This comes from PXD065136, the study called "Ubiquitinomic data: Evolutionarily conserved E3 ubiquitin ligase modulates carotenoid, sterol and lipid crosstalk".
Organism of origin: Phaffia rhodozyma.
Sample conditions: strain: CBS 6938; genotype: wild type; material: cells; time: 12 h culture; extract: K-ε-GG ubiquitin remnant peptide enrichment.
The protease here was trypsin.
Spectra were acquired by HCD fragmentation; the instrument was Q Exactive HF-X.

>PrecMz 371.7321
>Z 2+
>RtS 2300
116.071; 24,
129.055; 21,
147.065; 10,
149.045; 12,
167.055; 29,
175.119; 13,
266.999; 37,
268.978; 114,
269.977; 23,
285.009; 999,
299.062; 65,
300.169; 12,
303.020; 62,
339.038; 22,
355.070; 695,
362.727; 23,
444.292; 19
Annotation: 175.119 = y1 +R | 444.292 = y4 +GLV | 362.727 = precursor-H2O^2
Candidate: QGLGLVR
Est. probability: 90%
Alternatives: none close
Calculated monoisotopic mass: 741.4497 Da
Mass error: -0.1 ppm
Intensity explained: 3%
Cleavages seen: 2 of 6
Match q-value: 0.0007
From protein: Translation initiation factor 4F, ribosome/mRNA-bridging subunit (EIF-4G) (A0A0F7SGR1)
Protein positions: 1231-1237
Organism: Phaffia rhodozyma